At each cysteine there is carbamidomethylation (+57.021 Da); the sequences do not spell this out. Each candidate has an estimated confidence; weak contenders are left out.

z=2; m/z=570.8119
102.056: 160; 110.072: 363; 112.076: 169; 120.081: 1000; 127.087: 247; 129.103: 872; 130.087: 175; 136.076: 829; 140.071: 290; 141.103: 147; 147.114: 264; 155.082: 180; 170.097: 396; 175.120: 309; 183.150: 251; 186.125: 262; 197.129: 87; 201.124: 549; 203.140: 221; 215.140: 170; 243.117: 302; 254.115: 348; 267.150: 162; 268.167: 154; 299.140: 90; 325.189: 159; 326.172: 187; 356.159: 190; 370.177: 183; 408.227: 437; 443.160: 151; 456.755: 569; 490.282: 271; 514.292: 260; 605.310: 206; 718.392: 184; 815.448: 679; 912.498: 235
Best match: DLPPLDLAMR, 99%
PTMs: none; Molecular formula: C50H85N13O15S; Calculated monoisotopic mass: 1139.6009 Da; Mass error: +7.3 ppm; Intensity explained: 31%; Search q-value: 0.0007; From protein: glutathione transferase (A0A5F5PNV1); Protein positions: 219-228; Organism: Equus caballus; Neutral mass: 1139.609 Da; Order not shown by the fragments: D1-L2, L7-M9
Labelled peaks: 815.448 [y7]; 456.755 [y8^2+]; 201.124 [a2]; 408.227 [y7^2+]; 175.120 [y1]; 490.282 [y4]; 912.498 [y8]; 605.310 [y5]; 326.172 [b3]; 718.392 [y6]

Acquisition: The material is from Equus caballus. Sample details: material: synovial fluid; extract: ProteoMiner depleted. Digest: trypsin. The instrument in this experiment was Q Exactive.